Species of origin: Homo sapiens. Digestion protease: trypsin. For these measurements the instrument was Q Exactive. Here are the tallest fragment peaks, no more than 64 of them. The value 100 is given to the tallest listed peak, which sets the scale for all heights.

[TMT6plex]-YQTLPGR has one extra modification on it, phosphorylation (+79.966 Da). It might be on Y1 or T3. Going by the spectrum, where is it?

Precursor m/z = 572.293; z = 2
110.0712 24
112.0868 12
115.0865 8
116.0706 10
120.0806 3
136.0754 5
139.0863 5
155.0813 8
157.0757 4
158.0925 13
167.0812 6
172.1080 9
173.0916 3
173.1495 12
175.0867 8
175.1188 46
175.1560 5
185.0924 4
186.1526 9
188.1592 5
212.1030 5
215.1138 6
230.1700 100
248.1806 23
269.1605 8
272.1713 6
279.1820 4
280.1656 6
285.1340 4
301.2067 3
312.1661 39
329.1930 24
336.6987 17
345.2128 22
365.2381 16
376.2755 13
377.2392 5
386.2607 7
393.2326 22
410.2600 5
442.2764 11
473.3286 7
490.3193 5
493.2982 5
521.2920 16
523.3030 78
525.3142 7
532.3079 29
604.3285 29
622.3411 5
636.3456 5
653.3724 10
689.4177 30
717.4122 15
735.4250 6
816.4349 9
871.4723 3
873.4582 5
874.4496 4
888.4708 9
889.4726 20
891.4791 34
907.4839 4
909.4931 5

Modification at T3 explains b1 at 393.2326 and b2 at 521.2920; modification at Y1 does not. Position of the modification: T3. Written out: [TMT6plex]-YQT[Phospho]LPGR.

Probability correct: 0.99
Matched peaks: 175.1188 y1, 329.1930 y3, 442.2764 y4, 393.2326 b1, 521.2920 b2, 158.0925 y1-NH3, 215.1138 y2-NH3, 312.1661 y3-NH3, 525.3142 y5-H3PO4, 653.3724 y6-H3PO4, 604.3285 b3-H3PO4, 717.4122 b4-H3PO4, 365.2381 a1, 493.2982 a2, 523.3030 prec-H3PO4++, 112.0868 imm(R-NH3), 136.0754 imm(Y), 230.1700 cleaved tag